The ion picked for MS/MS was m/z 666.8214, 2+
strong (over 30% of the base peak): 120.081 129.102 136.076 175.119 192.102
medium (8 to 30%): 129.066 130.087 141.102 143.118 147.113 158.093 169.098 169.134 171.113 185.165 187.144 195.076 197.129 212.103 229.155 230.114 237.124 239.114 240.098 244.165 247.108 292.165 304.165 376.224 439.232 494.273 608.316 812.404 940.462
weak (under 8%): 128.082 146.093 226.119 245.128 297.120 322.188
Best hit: YTQQGFNTAFR
P(correct): 99%
PTMs: none
Precursor error: +1.8 ppm
Explained intensity: 46%
Bonds covered: 6 of 10
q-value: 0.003
Observed mass: 1331.628 Da
Residues whose order the peaks leave open: Y1-Q3, G5-F6, T8-A9
Interpreted peaks: 175.119 y1 | 322.188 y2 | 494.273 y4 | 608.316 y5 | 812.404 y7 | 940.462 y8 | 158.093 y1-NH3 | 247.108 b2-H2O | 237.124 a2 | 212.103 int TQ-H2O | 230.114 int TQ | 120.081 immonium F | 136.076 immonium Y

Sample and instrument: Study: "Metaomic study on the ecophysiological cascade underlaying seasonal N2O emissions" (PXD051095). Bead-beating in TEAB/NaDOC/B-PER, TCA precipitation, urea, DTT/IAA, trypsin digestion, HLB SPE; nanoLC C18 150-min gradient on Q Exactive Plus, DDA top10 HCD. Sample details: organism: wastewater treatment plant microbial community; extract: total protein, tryptic peptides. Cleavage enzyme: trypsin. The spectra come from Q Exactive Plus, and fragmentation was by HCD.